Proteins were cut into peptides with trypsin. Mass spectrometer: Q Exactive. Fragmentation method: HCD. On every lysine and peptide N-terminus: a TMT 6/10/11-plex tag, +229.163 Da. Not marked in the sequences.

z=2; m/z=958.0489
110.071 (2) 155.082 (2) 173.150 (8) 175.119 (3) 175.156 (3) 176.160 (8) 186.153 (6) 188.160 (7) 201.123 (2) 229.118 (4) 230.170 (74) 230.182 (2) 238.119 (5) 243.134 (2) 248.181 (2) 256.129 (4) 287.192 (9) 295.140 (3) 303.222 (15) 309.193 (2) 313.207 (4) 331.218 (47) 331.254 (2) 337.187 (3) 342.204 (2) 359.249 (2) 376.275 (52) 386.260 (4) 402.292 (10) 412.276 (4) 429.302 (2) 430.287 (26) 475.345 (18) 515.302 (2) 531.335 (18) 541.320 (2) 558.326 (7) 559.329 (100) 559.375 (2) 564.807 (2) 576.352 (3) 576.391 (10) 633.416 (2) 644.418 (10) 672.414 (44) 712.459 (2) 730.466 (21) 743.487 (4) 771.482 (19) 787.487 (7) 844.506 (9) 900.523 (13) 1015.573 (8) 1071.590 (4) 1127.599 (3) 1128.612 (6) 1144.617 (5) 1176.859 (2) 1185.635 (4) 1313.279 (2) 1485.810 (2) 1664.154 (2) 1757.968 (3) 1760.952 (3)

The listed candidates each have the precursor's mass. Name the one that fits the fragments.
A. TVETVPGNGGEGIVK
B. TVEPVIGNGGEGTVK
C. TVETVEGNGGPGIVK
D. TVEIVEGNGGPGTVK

D, namely TVEIVEGNGGPGTVK.

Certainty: almost certain, 99%
Peak annotations: 155.082 [internal-GP], 201.123 [internal-TV], 229.118 [internal-VE], 230.170 [intact tag], 238.119 [internal-PGT-H2O], 243.134 [internal-EI], 256.129 [internal-PGT], 303.222 [a1], 331.218 [b1], 342.204 [internal-VEI], 359.249 [y1-NH3], 376.275 [y1], 402.292 [a2], 412.276 [b2-H2O], 430.287 [b2], 475.345 [y2], 531.335 [a3], 541.320 [b3-H2O], 559.329 [b3], 576.391 [y3], 633.416 [y4], 644.418 [a4], 672.414 [b4], 712.459 [y5-H2O], 730.466 [y5], 743.487 [a5], 771.482 [b5], 787.487 [y6], 844.506 [y7], 900.523 [b6], 1015.573 [y9], 1071.590 [b8], 1127.599 [y10-NH3], 1128.612 [b9], 1144.617 [y10], 1185.635 [b10], 1485.810 [y13]